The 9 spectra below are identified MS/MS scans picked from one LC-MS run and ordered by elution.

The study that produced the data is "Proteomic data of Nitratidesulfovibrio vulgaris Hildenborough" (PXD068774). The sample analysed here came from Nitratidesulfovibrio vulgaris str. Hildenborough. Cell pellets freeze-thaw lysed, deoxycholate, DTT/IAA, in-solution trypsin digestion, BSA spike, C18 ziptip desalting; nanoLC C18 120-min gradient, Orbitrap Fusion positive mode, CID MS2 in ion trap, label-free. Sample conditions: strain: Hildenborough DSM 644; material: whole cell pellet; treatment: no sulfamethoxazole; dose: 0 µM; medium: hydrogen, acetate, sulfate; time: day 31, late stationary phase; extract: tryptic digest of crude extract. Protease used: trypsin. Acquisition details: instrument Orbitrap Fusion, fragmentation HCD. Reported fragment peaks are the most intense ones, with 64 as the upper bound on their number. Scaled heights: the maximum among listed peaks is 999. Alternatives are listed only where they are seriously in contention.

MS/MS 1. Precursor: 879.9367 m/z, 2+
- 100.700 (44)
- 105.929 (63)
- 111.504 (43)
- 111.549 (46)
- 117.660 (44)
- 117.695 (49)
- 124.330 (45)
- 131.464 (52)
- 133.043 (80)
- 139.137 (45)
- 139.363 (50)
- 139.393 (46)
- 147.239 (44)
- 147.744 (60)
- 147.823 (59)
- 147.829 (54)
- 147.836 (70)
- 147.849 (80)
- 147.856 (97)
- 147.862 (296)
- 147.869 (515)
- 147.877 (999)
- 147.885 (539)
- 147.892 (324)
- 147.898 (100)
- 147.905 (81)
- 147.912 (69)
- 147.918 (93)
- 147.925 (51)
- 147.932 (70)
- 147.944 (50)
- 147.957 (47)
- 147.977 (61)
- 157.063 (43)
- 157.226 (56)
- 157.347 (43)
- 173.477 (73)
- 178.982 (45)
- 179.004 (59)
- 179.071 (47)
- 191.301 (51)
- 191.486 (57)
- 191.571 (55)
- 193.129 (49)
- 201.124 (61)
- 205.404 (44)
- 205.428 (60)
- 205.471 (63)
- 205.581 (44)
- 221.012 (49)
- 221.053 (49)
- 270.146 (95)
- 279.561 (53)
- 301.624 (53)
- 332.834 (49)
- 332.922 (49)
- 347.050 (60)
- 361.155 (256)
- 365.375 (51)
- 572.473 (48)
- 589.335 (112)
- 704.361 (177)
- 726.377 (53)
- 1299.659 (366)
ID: TVC[+57.0215]VPANEIADGIGNTK
Confidence: 90%
Peaks accounted for: y(6) (589.335); y(7) +D (704.361); y(13) (1299.659); b(2) +TV (201.124); b(3) +C[+57.0215] (361.155); immonium C(cam) (133.043)

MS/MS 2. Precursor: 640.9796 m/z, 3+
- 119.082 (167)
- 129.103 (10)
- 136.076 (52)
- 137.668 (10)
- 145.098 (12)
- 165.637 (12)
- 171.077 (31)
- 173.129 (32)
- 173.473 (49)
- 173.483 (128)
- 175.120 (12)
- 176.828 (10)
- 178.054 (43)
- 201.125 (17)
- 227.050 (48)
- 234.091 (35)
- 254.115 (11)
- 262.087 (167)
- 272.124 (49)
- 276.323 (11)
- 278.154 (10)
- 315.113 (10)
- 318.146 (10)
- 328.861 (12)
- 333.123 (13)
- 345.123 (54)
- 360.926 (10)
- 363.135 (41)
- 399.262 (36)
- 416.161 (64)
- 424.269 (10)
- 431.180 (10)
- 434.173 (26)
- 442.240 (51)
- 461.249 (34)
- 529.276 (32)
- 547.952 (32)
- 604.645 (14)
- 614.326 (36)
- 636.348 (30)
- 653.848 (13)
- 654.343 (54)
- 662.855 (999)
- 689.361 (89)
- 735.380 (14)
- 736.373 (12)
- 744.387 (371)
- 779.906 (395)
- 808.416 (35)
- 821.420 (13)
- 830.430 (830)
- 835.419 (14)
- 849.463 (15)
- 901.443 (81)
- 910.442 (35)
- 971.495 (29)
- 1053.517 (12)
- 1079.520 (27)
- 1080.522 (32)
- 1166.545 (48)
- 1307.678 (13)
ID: TC[+57.0215]TAYPAVRPDVEATGGR
Confidence: 99%
Peaks accounted for: y(1) +R (175.120); y(5) (461.249); y(7) +VE (689.361); y(9) +PD (901.443); y(10)++ +R (529.276); y(12)++ +AV (614.326); y(13)++ +P (662.855); y(14)++ +Y (744.387); y(15)++ +A (779.906); y(16)++ +T (830.430); y(17)++ +C[+57.0215] (910.442); b(2) +TC[+57.0215] (262.087); b(3) +T (363.135); b(4) +A (434.173); y(13)-NH3 (1307.678); y(13)-H2O++ (653.848); y(13)-NH3++ (654.343); y(14)-H2O++ (735.380); y(16)-H2O++ (821.420); b(3)-H2O (345.123); b(4)-H2O (416.161); a(2) (234.091); int C[+57.0215]TA-H2O (315.113); int C[+57.0215]TA (333.123); int PAVR (424.269); int PAVRPD (636.348); immonium Y (136.076)

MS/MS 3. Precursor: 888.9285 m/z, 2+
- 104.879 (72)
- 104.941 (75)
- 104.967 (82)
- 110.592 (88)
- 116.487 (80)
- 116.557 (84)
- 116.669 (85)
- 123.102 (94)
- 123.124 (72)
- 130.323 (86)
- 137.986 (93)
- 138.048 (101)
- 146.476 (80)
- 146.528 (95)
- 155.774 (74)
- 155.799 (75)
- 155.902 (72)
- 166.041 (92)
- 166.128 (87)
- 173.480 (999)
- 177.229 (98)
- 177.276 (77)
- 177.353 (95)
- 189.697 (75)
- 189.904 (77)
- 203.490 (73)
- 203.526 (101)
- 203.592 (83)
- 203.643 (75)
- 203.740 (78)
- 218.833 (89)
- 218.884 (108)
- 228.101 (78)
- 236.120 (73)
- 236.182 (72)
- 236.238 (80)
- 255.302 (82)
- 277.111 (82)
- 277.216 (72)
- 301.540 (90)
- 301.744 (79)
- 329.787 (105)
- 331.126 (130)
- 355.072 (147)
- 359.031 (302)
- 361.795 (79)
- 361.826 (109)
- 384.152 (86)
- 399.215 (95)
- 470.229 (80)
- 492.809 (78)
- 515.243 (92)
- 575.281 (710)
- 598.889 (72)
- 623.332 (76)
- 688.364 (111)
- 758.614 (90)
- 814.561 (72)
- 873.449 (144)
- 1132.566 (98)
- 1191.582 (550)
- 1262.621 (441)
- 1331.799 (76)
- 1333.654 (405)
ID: ASGDIAAGNFNALPESSR
Confidence: 90%
Peaks accounted for: y(5) (575.281); y(6) +L (688.364); y(8) +NA (873.449); y(11) +GNF (1191.582); y(12) +A (1262.621); y(13) +A (1333.654); b(4) (331.126); b(6) +IA (515.243)

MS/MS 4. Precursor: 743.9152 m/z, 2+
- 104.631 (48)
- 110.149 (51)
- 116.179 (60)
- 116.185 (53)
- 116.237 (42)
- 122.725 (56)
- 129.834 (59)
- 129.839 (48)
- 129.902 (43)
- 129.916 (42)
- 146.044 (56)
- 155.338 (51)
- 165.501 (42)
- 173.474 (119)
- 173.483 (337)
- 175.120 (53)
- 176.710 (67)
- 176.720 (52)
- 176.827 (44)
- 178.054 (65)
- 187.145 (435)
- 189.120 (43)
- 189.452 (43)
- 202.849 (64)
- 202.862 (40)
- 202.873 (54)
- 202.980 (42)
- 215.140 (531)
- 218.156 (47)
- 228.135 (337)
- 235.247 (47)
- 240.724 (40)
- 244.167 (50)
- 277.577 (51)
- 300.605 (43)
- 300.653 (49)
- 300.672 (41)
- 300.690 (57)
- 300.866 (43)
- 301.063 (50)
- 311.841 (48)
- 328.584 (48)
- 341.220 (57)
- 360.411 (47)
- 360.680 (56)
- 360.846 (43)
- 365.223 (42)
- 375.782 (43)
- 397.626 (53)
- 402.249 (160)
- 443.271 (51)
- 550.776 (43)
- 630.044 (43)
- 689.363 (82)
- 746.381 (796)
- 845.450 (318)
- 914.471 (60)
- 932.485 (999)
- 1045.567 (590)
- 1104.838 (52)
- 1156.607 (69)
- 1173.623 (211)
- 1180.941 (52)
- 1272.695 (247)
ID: TIVQLSVGTADQVR
Confidence: 99%
Peaks accounted for: y(1) +R (175.120); y(3) +QV (402.249); y(6) +TAD (689.363); y(7) +G (746.381); y(8) +V (845.450); y(9) +S (932.485); y(10) +L (1045.567); y(11) +Q (1173.623); y(12) +V (1272.695); b(2) +TI (215.140); y(9)-H2O (914.471); y(11)-NH3 (1156.607); a(2) (187.145); int VQ (228.135); int IVQ (341.220)

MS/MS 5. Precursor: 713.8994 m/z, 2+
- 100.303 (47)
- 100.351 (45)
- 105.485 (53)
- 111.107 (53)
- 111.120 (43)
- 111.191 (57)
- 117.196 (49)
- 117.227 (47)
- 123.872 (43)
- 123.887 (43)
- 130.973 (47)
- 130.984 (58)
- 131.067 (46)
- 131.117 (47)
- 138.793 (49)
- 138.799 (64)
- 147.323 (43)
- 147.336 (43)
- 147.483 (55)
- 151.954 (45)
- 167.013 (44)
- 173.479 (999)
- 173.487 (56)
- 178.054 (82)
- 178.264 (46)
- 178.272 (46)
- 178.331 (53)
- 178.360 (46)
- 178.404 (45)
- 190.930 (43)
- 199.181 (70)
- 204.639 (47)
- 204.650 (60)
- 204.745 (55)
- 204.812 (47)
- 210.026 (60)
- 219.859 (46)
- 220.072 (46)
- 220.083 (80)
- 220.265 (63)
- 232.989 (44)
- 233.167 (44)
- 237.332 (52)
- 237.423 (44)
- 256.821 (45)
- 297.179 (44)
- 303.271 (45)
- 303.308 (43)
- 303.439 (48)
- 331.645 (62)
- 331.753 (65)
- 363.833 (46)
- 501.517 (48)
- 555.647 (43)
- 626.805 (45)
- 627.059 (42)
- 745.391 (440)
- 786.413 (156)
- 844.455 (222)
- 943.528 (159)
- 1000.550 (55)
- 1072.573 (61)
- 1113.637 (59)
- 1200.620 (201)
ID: LLGAEVVPVESGTR
Confidence: 90%
Peaks accounted for: y(7) (745.391); y(8) +V (844.455); y(9) +V (943.528); y(10) +E (1072.573); y(12) +GA (1200.620); a(2) (199.181)

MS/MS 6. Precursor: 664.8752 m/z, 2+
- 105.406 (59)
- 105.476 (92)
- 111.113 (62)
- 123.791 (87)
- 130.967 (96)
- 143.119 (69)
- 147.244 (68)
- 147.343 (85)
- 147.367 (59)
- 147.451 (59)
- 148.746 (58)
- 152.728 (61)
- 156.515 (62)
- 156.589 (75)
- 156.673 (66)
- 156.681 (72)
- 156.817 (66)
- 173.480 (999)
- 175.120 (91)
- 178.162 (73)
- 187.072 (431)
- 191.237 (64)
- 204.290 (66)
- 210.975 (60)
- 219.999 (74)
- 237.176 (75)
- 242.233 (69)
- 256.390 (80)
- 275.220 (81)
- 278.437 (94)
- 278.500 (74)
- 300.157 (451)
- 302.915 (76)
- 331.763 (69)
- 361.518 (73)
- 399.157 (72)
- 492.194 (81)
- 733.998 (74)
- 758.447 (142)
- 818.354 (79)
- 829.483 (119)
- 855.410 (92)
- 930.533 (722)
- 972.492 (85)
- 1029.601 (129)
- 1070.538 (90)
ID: GELVTAIELANAK
Confidence: 90%
Peaks accounted for: y(7) (758.447); y(8) +A (829.483); y(9) +T (930.533); y(10) +V (1029.601); b(2) +GE (187.072); b(3) +L (300.157)

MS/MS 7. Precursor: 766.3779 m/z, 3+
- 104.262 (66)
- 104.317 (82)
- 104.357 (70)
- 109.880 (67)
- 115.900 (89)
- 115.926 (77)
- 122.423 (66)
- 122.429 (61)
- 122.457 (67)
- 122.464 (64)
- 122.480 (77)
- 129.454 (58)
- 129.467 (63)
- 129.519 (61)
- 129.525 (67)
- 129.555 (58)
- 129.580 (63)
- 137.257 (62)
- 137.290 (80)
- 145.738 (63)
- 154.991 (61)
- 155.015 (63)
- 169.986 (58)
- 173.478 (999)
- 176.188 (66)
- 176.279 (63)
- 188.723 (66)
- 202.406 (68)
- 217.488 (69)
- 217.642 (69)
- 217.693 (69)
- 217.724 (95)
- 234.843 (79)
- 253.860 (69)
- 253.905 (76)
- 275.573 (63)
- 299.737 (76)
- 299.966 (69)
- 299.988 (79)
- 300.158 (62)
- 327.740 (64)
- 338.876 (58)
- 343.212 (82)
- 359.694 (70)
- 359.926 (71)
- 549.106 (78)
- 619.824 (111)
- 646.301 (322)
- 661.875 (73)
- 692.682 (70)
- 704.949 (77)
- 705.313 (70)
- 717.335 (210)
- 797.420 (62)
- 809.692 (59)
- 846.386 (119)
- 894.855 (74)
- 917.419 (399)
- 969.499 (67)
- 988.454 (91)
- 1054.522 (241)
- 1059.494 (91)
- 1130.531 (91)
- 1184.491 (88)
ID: QDAILAANAADLAAAAEAGMDAPR
Confidence: 90%
Peaks accounted for: y(3) +APR (343.212); y(6) +GMD (646.301); y(7) +A (717.335); y(8) +E (846.386); y(9) +A (917.419); y(10) +A (988.454); y(11) +A (1059.494); y(12) +A (1130.531); b(8) (797.420); b(11) +AAD (1054.522); int DAI (300.158)

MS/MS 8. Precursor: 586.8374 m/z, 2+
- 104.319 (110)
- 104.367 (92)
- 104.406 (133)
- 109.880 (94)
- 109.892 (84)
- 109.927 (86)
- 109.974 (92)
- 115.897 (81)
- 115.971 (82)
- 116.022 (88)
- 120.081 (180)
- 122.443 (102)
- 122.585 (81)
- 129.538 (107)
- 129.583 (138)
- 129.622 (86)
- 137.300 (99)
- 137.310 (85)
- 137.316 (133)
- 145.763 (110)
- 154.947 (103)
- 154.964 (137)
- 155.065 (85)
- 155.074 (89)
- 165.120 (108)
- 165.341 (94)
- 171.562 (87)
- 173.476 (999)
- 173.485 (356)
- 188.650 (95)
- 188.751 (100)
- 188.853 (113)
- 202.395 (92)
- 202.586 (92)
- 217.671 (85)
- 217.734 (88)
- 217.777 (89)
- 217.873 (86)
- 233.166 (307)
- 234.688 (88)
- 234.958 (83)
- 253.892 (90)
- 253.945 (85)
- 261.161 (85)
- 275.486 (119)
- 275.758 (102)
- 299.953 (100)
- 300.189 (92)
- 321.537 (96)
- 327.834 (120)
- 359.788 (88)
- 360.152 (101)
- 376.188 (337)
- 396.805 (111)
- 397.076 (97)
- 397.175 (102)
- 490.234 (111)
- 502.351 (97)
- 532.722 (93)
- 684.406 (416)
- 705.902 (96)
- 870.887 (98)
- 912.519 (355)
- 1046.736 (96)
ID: FLDIPDIIAR
Confidence: 90%
Peaks accounted for: y(6) (684.406); y(8) +DI (912.519); b(2) +FL (261.161); b(3) +D (376.188); a(2) (233.166); immonium F (120.081)

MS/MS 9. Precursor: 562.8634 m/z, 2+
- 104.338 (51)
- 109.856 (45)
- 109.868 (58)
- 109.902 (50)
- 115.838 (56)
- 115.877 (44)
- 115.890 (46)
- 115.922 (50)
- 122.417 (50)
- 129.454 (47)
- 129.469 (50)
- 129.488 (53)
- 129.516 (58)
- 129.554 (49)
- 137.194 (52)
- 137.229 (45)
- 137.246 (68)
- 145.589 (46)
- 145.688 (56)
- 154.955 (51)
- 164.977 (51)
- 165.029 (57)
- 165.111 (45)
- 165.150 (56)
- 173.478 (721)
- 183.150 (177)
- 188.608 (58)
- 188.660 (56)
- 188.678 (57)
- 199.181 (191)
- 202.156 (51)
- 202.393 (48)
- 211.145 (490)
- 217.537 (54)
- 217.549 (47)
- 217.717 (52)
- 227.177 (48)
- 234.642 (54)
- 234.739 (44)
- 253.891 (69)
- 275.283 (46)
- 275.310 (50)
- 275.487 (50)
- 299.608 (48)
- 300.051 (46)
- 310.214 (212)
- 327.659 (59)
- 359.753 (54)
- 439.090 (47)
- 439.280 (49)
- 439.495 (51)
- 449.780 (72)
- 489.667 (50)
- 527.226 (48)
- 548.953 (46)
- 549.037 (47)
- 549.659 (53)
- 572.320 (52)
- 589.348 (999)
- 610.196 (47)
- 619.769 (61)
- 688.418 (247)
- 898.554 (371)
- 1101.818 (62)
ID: LLPLVPLFGR
Confidence: 90%
Peaks accounted for: y(5) (589.348); y(6) +V (688.418); y(8) +PL (898.554); y(8)++ (449.780); b(2) +LL (227.177); y(5)-NH3 (572.320); a(2) (199.181); int PLV (310.214)